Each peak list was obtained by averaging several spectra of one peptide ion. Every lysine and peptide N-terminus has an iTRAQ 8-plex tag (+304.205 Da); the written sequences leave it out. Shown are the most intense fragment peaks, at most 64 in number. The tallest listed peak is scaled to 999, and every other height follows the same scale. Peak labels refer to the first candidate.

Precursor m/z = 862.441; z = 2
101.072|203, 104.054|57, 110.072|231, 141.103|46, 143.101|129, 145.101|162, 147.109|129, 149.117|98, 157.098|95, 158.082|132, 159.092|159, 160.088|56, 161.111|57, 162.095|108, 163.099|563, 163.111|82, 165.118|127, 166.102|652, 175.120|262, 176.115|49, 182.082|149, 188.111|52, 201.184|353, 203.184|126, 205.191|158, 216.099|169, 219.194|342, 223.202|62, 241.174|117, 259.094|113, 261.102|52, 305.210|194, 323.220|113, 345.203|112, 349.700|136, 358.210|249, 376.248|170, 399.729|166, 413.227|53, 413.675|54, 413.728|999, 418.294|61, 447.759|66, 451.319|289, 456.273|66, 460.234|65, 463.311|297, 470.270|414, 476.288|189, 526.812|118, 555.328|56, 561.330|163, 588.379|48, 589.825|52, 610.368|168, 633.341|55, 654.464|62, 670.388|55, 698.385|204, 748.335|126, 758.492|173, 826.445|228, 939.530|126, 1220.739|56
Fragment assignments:
m/z 470.270: b6++
m/z 110.072: imm(H)
m/z 826.445: b5
m/z 698.385: b4
m/z 101.072: imm(Q)
m/z 305.210: whole tag
m/z 376.248: b1
m/z 561.330: b3
m/z 182.082: y1
m/z 939.530: b6
m/z 526.812: b7++
m/z 104.054: imm(M)
m/z 555.328: b8++
m/z 633.341: b10-H2O++
m/z 670.388: a4
m/z 589.825: b9-H2O++
Candidate sequences:
1. AANHQIIGSSQMY (confidence 99%)
Mods: only the fixed ones
Molecular formula: C67[13C]7H118N21[15N]O23S
Theoretical neutral mass: 1722.8666 Da
Share of listed intensity explained: 24%
Taxon: Escherichia coli
Order taken from the database: A2-N3, S9-M12

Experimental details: Organism: Escherichia coli. Acquired with HCD fragmentation.